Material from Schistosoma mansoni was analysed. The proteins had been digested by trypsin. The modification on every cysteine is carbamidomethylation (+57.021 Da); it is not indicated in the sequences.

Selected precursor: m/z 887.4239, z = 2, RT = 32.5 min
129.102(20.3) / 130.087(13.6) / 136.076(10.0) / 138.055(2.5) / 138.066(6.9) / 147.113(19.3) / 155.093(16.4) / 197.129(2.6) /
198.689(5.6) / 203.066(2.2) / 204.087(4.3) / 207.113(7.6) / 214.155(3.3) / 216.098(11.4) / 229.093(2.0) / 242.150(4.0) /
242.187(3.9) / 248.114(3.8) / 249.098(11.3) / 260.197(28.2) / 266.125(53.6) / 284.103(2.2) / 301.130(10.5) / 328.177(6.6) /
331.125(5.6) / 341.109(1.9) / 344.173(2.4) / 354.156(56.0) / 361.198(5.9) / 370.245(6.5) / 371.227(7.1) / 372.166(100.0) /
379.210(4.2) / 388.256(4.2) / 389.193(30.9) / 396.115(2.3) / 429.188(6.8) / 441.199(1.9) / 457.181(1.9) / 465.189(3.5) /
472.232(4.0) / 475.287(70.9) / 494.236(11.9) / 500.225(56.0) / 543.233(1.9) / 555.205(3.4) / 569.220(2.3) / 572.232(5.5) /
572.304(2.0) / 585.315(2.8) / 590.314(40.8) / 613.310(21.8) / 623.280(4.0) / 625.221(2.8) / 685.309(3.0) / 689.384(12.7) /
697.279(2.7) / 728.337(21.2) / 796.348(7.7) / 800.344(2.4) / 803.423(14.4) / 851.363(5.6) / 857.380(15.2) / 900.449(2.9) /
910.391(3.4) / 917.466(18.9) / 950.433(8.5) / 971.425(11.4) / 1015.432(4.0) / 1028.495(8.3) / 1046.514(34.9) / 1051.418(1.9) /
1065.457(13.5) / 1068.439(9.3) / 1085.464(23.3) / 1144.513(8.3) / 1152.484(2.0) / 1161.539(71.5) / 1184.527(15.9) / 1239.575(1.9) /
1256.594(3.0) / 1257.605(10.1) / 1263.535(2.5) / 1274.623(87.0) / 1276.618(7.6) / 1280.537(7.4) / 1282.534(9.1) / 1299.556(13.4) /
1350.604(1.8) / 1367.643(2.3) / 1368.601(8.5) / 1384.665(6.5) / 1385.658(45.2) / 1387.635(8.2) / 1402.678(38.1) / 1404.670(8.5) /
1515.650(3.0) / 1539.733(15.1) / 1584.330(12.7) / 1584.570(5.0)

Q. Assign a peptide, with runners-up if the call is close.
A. AYHQLDENNVDSQLK, very strong

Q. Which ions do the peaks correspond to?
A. 147.11 = y1, 260.20 = y2, 388.26 = y3, 475.29 = y4, 590.31 = y5, 689.38 = y6, 803.42 = y7, 917.47 = y8, 1046.51 = y9, 1161.54 = y10, 1274.62 = y11, 1402.68 = y12, 1539.73 = y13, 372.17 = b3, 500.23 = b4, 613.31 = b5, 728.34 = b6, 857.38 = b7, 429.19 = b7 2+, 971.43 = b8, 1085.46 = b9, 543.23 = b9 2+, 1184.53 = b10, 1299.56 = b11, 129.10 = y1-H2O, 130.09 = y1-NH3, 242.19 = y2-H2O, 370.25 = y3-H2O, 371.23 = y3-NH3, 572.30 = y5-H2O, 900.45 = y8-NH3, 1028.50 = y9-H2O, 1144.51 = y10-NH3, 1257.61 = y11-NH3, 1384.67 = y12-H2O, 1385.66 = y12-NH3, 354.16 = b3-H2O, 1068.44 = b9-NH3, 1282.53 = b11-NH3, 207.11 = a2, 344.17 = a3, 472.23 = a4, 585.32 = a5, 203.07 = internal-DS, 214.16 = internal-QL-CO, 216.10 = internal-SQ, 229.09 = internal-NN, 242.15 = internal-QL, 266.13 = internal-HQ, 301.13 = internal-YH, 331.13 = internal-DSQ, 379.21 = internal-HQL, 494.24 = internal-HQLD, 136.08 = immonium Y

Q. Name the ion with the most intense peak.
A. For m/z 372.166, the assignment is b3: the first 3 residues (AYH), charge 1+.

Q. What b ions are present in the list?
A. b3, b4, b5, b6, b7, b8, b9, b10 and b11.

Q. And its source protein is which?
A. 200-kDa GPI-anchored surface glycoprotein (A0A3Q0KCT5), residues 640 to 654; number of other genes with the same peptide: 1.

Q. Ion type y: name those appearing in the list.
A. y1, y2, y3, y4, y5, y6, y7, y8, y9, y10, y11, y12 and y13.